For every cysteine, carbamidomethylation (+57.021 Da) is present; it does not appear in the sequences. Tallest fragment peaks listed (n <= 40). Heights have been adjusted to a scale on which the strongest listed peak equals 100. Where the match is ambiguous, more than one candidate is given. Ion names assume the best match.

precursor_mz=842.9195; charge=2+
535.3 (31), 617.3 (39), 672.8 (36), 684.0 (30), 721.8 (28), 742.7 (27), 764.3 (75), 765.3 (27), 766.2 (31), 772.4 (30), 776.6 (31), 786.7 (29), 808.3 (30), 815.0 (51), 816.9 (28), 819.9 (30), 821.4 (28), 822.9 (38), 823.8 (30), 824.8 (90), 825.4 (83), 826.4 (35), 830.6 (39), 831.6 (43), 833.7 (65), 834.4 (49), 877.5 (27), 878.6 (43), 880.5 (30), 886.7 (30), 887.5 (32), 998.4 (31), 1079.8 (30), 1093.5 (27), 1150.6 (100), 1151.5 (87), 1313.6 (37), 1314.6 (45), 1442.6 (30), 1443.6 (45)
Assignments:
- 617.3: y5
- 764.3: y6 +F
- 877.5: y7 +I
- 1093.5: y9 +SE
- 1150.6: y10 +G
- 1313.6: y11 +Y
- 1442.6: y12 +E
- 721.8: y12(2+)
- 786.7: y13(2+) +E
- 535.3: b4
- 808.3: b7 +GSE
- 833.7: parent-18(2+)
- 765.3: y6+i
- 1151.5: y10+i
Proposed peptide: IEEYGSEIFELLDK - 99%
Mods: none
Theoretical neutral mass: 1683.8243 Da
Mass error: +0.1 ppm
Cleavages seen: 8 of 13
Measured neutral mass: 1683.824 Da
Residues whose order the peaks leave open: S6-E7, E10-K14

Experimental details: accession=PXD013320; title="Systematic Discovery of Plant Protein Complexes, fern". Sample from Ceratopteris richardii. Sample details: run type: fraction series; material: frond extract; extract: native extract, size exclusion chromatography. Peptides were produced with trypsin as the protease. The instrument used was Orbitrap Fusion. Fragment tolerance: 0.5 m/z.